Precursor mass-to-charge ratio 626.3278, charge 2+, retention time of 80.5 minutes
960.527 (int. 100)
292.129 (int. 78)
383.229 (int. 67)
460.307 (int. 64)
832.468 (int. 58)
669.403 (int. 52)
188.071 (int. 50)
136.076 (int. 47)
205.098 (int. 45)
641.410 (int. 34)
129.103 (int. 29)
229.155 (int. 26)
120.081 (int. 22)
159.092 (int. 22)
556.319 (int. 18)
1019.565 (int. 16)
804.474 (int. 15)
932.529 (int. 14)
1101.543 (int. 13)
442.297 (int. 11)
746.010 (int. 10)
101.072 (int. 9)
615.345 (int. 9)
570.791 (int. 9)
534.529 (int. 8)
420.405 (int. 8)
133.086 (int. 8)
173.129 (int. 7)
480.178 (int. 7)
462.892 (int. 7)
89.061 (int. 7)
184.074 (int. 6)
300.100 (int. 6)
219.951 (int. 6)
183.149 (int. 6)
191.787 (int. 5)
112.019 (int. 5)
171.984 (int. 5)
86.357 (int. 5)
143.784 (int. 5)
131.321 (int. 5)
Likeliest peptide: TRLGQIYQSW, probability 99%
Chemical formula: C57H86N16O16 | Share of listed intensity explained: 53% | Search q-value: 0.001 | Protein: Protein RER1 (RER1, O15258) | Location: 23-32 | Taxon: Homo sapiens | Order taken from the database: T1-Q5
Fragment annotation:
960.527 (int. 100) b8
292.129 (int. 78) y2
383.229 (int. 67) ?
460.307 (int. 64) ?
832.468 (int. 58) b7
669.403 (int. 52) b6
188.071 (int. 50) ?
136.076 (int. 47) immonium Y
205.098 (int. 45) y1
641.410 (int. 34) a6
129.103 (int. 29) ?
229.155 (int. 26) ?
120.081 (int. 22) ?
159.092 (int. 22) immonium W
556.319 (int. 18) b5
1019.565 (int. 16) ?
804.474 (int. 15) a7
932.529 (int. 14) a8
1101.543 (int. 13) ?
442.297 (int. 11) ?
746.010 (int. 10) ?
101.072 (int. 9) immonium Q
615.345 (int. 9) ?
570.791 (int. 9) ?
534.529 (int. 8) ?
420.405 (int. 8) ?
133.086 (int. 8) ?
173.129 (int. 7) ?
480.178 (int. 7) ?
462.892 (int. 7) ?
89.061 (int. 7) ?
184.074 (int. 6) ?
300.100 (int. 6) ?
219.951 (int. 6) ?
183.149 (int. 6) ?
191.787 (int. 5) ?
112.019 (int. 5) ?
171.984 (int. 5) ?
86.357 (int. 5) ?
143.784 (int. 5) ?
131.321 (int. 5) ?

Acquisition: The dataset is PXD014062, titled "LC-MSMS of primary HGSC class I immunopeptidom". The sample derives from Homo sapiens. Experimental condition: material: ovarian tumor tissue; clinical group: high-grade serous ovarian carcinoma; extract: MHC class I immunoprecipitated peptides (W6/32). Enzyme field: none; sample not digested. Analysis was carried out on Q Exactive HF.